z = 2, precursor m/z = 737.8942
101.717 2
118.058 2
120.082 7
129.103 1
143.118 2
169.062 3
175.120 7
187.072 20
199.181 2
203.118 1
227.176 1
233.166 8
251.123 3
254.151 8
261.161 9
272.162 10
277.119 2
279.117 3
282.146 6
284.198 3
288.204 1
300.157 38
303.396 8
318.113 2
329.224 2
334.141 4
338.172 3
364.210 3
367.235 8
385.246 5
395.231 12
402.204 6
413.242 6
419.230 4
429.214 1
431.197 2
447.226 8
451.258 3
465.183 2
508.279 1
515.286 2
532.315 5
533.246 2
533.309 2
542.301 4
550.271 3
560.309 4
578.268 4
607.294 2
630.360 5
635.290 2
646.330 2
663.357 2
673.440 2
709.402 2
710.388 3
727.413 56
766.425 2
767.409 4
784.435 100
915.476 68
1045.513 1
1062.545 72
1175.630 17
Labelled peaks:
175.120  y1+
288.204  y2+
533.309  y5+
630.360  y6+
727.413  y7+
364.210  y7++
784.435  y8+
915.476  y9+
1062.545  y10+
1175.630  y11+
187.072  b2+
300.157  b3+
413.242  b4+
560.309  b5+
709.402  y7-H2O+
710.388  y7-NH3+
766.425  y8-H2O+
767.409  y8-NH3+
1045.513  y10-NH3+
169.062  b2-H2O+
282.146  b3-H2O+
395.231  b4-H2O+
542.301  b5-H2O+
272.162  a3+
385.246  a4+
532.315  a5+
199.181  int. II-CO
227.176  int. II
233.166  int. IF-CO
251.123  int. FM-CO
261.161  int. IF
279.117  int. FM
284.198  int. GII
120.082  immonium F
Candidate: EGIIFMGPPSSAIR
P(correct): 99%
Elemental formula: C66H107N17O19S
Share of listed intensity explained: 84%
Backbone bonds with an ion: 10 of 13
Organism: Drosophila melanogaster
Order not fixed by the main ion series: E1-G2, S10-A12

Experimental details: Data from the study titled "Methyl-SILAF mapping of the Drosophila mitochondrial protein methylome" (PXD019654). organism=Drosophila melanogaster. Digestion: trypsin. Fragmentation was done with HCD.